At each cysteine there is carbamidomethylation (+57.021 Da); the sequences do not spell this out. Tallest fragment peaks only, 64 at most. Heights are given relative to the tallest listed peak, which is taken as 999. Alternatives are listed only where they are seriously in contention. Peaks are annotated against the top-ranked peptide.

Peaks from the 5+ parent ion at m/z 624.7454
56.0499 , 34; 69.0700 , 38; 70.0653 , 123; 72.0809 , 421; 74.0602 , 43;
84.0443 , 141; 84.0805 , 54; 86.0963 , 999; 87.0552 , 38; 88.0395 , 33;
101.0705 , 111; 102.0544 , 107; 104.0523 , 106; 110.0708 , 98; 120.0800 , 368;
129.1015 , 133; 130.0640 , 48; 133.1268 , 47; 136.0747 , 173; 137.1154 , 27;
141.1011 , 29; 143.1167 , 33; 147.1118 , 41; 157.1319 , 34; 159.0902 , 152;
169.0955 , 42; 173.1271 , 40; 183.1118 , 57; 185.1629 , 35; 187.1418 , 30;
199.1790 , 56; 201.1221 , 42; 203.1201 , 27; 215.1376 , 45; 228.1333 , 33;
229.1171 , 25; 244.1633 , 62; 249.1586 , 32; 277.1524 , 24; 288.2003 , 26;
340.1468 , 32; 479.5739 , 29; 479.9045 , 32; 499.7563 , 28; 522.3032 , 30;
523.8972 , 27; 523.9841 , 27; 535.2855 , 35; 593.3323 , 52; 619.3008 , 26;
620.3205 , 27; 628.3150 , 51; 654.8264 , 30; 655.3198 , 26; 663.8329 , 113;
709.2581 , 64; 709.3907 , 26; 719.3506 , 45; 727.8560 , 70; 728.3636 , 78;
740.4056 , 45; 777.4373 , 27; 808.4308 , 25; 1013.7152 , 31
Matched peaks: 147.1118 -> y1, 74.0602 -> y1²⁺, 244.1633 -> y2, 499.7563 -> y8²⁺, 535.2855 -> y9²⁺, 628.3150 -> y10²⁺, 663.8329 -> y11²⁺, 727.8560 -> y12²⁺, 340.1468 -> b3, 808.4308 -> b7, 777.4373 -> b20³⁺, 129.1015 -> y1-H2O, 619.3008 -> y10-H2O²⁺, 654.8264 -> y11-H2O²⁺, 655.3198 -> y11-NH3²⁺, 719.3506 -> y12-NH3²⁺, 84.0443 -> a1, 183.1118 -> a2, 201.1221 -> VE-CO internal, 229.1171 -> VE internal, 249.1586 -> LY-CO internal, 277.1524 -> LY internal, 70.0653 -> immonium P, 72.0809 -> immonium V, 84.0805 -> immonium K-NH3, 86.0963 -> immonium L/I, 87.0552 -> immonium N, 101.0705 -> immonium Q, 102.0544 -> immonium E, 110.0708 -> immonium H, 120.0800 -> immonium F, 136.0747 -> immonium Y, 159.0902 -> immonium W, 728.3636 -> y12²⁺ isotope
Candidates, best first:
1. (-17.03)-QVEVNVRNKILYLIQAWAHAFRNEPK: 0.90
Precursor error: +2.5 ppm; Explained intensity: 77%; Bond coverage: 10 of 25; Taxon: Homo sapiens; Observed mass: 3118.691 Da

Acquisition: Species: Homo sapiens. Protease used: trypsin. These are HCD spectra.